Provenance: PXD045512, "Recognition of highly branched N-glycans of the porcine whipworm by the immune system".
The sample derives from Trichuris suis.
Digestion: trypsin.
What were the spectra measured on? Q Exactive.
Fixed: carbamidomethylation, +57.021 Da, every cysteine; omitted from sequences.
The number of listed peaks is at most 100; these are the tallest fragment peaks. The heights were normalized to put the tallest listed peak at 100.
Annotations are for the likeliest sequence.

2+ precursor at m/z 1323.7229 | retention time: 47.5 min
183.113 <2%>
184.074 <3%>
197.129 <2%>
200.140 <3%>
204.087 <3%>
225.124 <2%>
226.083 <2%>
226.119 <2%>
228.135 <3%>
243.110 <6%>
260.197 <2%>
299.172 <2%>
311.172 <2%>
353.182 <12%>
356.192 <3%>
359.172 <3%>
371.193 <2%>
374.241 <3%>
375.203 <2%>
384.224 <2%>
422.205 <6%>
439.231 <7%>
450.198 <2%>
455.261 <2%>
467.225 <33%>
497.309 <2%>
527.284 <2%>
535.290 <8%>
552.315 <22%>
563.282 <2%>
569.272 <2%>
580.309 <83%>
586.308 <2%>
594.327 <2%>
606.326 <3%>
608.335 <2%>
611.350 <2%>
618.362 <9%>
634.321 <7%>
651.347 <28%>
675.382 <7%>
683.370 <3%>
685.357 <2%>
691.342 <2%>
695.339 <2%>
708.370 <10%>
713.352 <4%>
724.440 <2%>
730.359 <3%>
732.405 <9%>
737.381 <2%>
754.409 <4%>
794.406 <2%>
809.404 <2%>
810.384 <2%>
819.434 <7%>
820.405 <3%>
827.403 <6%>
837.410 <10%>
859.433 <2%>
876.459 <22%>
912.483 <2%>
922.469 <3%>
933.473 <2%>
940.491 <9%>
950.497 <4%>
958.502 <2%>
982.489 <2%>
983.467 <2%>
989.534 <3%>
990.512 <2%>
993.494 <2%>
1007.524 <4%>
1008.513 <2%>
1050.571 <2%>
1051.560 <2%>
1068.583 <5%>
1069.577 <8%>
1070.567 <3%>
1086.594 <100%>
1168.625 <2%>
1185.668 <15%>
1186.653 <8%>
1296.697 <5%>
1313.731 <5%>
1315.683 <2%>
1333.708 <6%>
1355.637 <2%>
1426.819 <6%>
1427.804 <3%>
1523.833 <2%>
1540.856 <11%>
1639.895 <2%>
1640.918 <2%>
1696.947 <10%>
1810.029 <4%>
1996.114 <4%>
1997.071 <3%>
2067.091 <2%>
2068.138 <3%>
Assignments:
m/z 1086.594: y11
m/z 580.309: b5
m/z 467.225: b4
m/z 651.347: b6
m/z 876.459: y9
m/z 552.315: a5
m/z 1185.668: y12
m/z 353.182: b3
m/z 1540.856: y15
m/z 1696.947: y17
m/z 837.410: b8
m/z 708.370: b7
m/z 732.405: y7
m/z 618.362: y5
m/z 1069.577: y11-NH3
m/z 634.321: b6-NH3
m/z 819.434: y8
m/z 675.382: y6
m/z 439.231: a4
m/z 1333.708: b13
m/z 243.110: internal QN
m/z 1426.819: y14
m/z 1068.583: y11-H2O
m/z 1296.697: y13-NH3
m/z 1313.731: y13
m/z 950.497: b9
m/z 1007.524: b10
m/z 1810.029: y18
m/z 1996.114: y20
m/z 374.241: y3
m/z 200.140: internal NI-CO
m/z 989.534: y10
m/z 356.192: internal LQN
m/z 228.135: internal NI
m/z 359.172: internal PFN
m/z 197.129: a2
m/z 384.224: internal LGVN
m/z 450.198: b4-NH3
m/z 691.342: b7-NH3
m/z 1523.833: y15-NH3
m/z 299.172: internal NIA
m/z 225.124: b2
m/z 933.473: b9-NH3
m/z 563.282: b5-NH3
m/z 859.433: y9-NH3
m/z 1315.683: b13-H2O
m/z 1639.895: y16
m/z 1168.625: y12-NH3
m/z 455.261: internal VNLQ
m/z 375.203: internal FNI
m/z 260.197: y2
m/z 371.193: internal IAGE
Possible sequences:
1. (pyro)-QLQNIAGELGVNLQVPIGSGGPFNIK (99%)
Modifications: cyclisation to pyroglutamate on the N-terminus
Formula: C119H192N32O36
From protein: Uncharacterized protein (M513_06715, A0A085NKC8)
Residues: 76-101
Species: Trichuris suis
Precursor neutral mass: 2645.431 Da
Order not fixed by the main ion series: Q1-L2, P22-F23, I25-K26